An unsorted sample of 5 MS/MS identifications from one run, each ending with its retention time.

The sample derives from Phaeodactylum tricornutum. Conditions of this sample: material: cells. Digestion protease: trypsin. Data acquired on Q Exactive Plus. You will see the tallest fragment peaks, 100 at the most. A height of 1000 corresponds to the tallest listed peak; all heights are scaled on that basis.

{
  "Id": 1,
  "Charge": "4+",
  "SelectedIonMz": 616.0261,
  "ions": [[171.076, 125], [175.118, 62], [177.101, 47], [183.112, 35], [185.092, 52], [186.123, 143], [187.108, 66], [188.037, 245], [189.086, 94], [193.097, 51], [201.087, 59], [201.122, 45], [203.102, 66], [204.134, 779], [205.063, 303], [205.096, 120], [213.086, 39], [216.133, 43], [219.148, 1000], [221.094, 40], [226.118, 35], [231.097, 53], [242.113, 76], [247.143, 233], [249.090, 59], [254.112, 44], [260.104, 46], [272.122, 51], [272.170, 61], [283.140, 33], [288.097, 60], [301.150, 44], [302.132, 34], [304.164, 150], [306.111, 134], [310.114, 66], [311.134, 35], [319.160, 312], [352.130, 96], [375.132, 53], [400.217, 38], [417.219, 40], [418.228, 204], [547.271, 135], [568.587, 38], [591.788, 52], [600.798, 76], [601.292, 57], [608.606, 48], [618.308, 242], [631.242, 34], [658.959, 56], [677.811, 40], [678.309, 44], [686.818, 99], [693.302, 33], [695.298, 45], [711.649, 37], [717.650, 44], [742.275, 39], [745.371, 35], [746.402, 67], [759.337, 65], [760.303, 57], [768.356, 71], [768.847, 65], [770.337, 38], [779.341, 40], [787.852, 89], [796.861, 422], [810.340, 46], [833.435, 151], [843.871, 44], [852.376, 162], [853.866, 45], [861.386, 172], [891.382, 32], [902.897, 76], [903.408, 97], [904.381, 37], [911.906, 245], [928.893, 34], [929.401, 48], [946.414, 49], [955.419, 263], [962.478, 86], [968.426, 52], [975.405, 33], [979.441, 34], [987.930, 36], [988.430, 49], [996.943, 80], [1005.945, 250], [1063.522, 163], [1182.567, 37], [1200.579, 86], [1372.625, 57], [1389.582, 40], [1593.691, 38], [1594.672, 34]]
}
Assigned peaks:
171.08 → int(TS-18)
177.10 → int(FG-28)
186.12 → y2-18
187.11 → y2-17
189.09 → int(TS)
201.09 → int(AE)
203.10 → int(TE-28)
204.13 → y2
205.06 → int(GM(+15.99))
205.10 → int(FG)
213.09 → int(TE-18)
216.13 → int(SK)
219.15 → a2
221.09 → int(M(+15.99)T-28)
231.10 → int(TE)
247.14 → b2
249.09 → int(M(+15.99)T)
272.12 → int(VDG)
301.15 → y3-18
302.13 → y3-17
304.16 → b3
306.11 → int(GM(+15.99)T)
310.11 → int(D(+57.02)H)
319.16 → y3
352.13 → int(FGM(+15.99))
400.22 → y4-18
417.22 → y8^2+
418.23 → y4
547.27 → y5
591.79 → y11-18^2+
600.80 → y11^2+
618.31 → y6
677.81 → y12-18^2+
678.31 → y12-17^2+
686.82 → y12^2+
746.40 → y7
768.36 → y13^2+
787.85 → y14-18^2+
796.86 → y14^2+
833.44 → y8
852.38 → y15-18^2+
861.39 → y15^2+
902.90 → y16-18^2+
911.91 → y16^2+
946.41 → y17-18^2+
955.42 → y17^2+
962.48 → y9
996.94 → y18-18^2+
1005.95 → y18^2+
1063.52 → y10
1182.57 → y11-18
1200.58 → y11
1372.63 → y12
Peptide: VFGM(+15.99)TSTEGYD(+57.02)HTESKAEVDGK [0.90]
RT: 22.7 min

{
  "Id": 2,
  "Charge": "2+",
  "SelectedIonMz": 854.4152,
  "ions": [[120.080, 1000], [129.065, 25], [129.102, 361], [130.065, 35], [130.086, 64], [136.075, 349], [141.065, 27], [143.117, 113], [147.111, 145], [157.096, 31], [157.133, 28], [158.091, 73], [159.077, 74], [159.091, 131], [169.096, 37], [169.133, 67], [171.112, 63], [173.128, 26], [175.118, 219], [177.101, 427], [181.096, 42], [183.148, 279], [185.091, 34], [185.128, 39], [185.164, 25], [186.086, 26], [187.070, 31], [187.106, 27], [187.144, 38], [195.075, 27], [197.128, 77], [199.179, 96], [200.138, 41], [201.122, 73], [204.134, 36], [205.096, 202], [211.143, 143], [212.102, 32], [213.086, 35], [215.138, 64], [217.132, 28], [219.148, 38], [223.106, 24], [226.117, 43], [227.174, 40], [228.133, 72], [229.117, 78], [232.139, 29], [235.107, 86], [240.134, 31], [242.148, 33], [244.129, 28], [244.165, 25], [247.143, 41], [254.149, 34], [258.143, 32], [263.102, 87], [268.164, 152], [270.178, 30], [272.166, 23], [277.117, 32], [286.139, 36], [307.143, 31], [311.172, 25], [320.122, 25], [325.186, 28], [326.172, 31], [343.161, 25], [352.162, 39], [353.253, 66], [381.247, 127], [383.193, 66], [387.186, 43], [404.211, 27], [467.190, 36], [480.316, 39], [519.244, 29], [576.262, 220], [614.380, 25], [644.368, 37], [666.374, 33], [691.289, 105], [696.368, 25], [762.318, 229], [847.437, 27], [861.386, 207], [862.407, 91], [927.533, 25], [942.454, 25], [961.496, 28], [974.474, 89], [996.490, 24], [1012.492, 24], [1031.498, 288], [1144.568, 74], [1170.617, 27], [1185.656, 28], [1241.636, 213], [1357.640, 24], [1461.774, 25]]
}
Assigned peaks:
120.08 → F immonium
129.10 → y1-18
130.09 → y1-17
143.12 → int(LG-28)
147.11 → y1
159.08 → int(AD-28)
171.11 → int(LG)
177.10 → a2
183.15 → int(PL-28)
185.09 → int(DP-28)
187.07 → int(AD)
205.10 → b2
211.14 → int(PL)
213.09 → int(DP)
235.11 → int(FD-28)
258.14 → y2-18
263.10 → int(FD)
268.16 → int(PLG)
270.18 → int(GLV)
286.14 → int(VAD)
326.17 → int(DPL)
343.16 → int(VADG)
352.16 → b3
381.25 → int(PLGL)
383.19 → int(DPLG)
387.19 → y3-17
404.21 → y3
467.19 → b4
480.32 → int(PLGLV)
519.24 → y4
576.26 → y5
691.29 → y6
762.32 → y7
847.44 → b8
861.39 → y8
974.47 → y9
1031.50 → y10
1144.57 → y11
1241.64 → y12
Peptide: GFFDPLGLVADGDQEK [0.99]
RT: 77.2 min

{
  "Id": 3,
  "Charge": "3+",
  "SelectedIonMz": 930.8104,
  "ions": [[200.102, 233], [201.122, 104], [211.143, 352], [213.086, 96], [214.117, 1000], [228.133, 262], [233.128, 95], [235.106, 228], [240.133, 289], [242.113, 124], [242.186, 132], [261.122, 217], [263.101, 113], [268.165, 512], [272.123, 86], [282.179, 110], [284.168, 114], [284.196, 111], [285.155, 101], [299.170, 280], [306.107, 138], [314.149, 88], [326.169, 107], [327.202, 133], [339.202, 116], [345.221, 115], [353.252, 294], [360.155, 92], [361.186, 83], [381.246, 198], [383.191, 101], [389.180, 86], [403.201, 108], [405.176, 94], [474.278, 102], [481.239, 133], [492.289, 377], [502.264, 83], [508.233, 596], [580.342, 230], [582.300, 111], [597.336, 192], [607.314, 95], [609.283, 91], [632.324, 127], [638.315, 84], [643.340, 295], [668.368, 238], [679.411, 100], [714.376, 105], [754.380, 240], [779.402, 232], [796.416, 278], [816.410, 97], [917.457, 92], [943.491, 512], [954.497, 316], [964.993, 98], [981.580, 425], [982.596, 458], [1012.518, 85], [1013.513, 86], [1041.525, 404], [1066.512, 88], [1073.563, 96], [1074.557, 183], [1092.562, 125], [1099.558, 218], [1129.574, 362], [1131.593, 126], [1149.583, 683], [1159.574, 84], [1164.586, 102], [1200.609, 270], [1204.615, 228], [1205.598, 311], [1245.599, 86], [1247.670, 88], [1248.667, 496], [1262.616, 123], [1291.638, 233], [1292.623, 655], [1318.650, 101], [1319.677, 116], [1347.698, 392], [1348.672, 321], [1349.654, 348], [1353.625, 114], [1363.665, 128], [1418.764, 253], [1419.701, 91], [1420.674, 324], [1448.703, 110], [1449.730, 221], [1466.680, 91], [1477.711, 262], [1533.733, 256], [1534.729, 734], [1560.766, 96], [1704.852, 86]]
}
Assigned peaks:
235.11 → a2
263.10 → b2
284.17 → y2
299.17 → y5^2+
360.16 → b3
597.34 → y5
643.34 → b6
668.37 → y6
714.38 → b7
779.40 → y7-17
796.42 → y7
943.49 → y8
1129.57 → y9
1159.57 → y21^2+
1200.61 → y10
Peptide: FDPLGLAQVGSEQTFAWFQAAELKH [0.90]
RT: 88.9 min

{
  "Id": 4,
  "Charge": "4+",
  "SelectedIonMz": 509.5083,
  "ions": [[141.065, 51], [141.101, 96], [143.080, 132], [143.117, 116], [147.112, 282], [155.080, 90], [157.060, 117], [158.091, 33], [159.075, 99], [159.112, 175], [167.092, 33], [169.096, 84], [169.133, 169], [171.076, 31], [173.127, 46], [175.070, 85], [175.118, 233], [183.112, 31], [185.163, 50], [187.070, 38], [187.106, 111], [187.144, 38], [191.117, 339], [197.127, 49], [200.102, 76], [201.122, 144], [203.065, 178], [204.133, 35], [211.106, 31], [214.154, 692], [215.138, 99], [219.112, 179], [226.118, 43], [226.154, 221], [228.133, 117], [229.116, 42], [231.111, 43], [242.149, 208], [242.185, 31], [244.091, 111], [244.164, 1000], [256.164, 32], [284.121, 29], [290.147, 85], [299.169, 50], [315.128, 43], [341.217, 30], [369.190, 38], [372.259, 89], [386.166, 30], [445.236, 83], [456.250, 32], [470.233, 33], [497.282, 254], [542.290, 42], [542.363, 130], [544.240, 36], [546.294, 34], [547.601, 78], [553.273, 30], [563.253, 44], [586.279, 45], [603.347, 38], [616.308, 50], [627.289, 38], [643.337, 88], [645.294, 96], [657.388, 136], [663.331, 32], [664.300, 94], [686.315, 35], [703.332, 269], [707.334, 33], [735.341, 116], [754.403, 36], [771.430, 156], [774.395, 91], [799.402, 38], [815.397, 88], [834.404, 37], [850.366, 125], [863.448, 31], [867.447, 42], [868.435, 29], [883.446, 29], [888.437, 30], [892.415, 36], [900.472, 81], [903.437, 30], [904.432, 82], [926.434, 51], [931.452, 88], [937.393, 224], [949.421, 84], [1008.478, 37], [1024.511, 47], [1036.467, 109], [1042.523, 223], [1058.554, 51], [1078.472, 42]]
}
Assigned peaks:
147.11 → y1
159.11 → a2
169.10 → b2-18
187.11 → b2
226.15 → y2-18
244.16 → y2
284.12 → b3-18
372.26 → y3
542.36 → y5
563.25 → int(NRYE)
657.39 → y6
754.40 → y7-17
771.43 → y7
867.45 → y15^2+
883.45 → y8-17
900.47 → y8
1036.47 → b9
Peptide: VSDATNRYEVENN(+0.98)GIKPK [0.99]
RT: 20.9 min

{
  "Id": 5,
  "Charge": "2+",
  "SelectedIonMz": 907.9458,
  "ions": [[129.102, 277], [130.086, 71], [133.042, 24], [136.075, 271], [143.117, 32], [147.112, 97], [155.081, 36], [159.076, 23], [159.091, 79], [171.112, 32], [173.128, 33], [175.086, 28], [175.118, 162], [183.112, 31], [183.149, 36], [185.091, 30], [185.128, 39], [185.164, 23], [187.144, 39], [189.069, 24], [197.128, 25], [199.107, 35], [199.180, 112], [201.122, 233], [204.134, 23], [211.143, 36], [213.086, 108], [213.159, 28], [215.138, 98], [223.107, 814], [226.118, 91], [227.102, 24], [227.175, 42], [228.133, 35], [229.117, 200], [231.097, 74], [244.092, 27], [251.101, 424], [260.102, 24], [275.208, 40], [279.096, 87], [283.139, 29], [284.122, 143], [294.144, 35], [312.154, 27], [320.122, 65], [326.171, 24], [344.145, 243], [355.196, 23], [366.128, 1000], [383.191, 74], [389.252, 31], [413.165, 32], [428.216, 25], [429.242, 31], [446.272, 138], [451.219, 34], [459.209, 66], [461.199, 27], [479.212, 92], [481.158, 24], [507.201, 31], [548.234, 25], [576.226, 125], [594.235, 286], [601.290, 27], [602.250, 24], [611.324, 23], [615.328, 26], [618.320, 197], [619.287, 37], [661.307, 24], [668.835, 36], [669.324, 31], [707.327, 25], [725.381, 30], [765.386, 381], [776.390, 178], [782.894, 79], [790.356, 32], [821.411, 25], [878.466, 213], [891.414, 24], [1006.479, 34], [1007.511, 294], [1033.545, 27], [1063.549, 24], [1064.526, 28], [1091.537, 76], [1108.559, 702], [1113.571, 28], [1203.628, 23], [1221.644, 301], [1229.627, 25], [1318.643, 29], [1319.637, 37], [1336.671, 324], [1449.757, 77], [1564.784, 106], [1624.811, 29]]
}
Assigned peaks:
129.10 → y1-18
130.09 → y1-17
136.08 → Y immonium
147.11 → y1
187.14 → int(IT-28)
197.13 → int(IT-18)
201.12 → int(DL-28)
213.09 → int(TE-18)
215.14 → int(IT)
223.11 → a2
229.12 → int(DL)
231.10 → int(TE)
251.10 → b2
275.21 → y2
279.10 → int(YD)
320.12 → int(FD(+57.02))
344.15 → int(DLD)
366.13 → b3
389.25 → y3
429.24 → y4-17
446.27 → y4
451.22 → a4
459.21 → int(DITE)
461.20 → b4-18
479.21 → b4
576.23 → b5-18
594.24 → b5
601.29 → y5-17
611.32 → y10^2+
618.32 → y5
668.84 → y11^2+
707.33 → b6
725.38 → y12^2+
765.39 → y6
782.89 → y13^2+
790.36 → b7-18
878.47 → y7
1007.51 → y8
1091.54 → y9-17
1108.56 → y9
1203.63 → y10-18
1221.64 → y10
1318.64 → y11-18
1319.64 → y11-17
1336.67 → y11
1449.76 → y12
1564.78 → y13
Peptide: SYDLDITEIFD(+57.02)GNKK [0.90]
RT: 61.7 min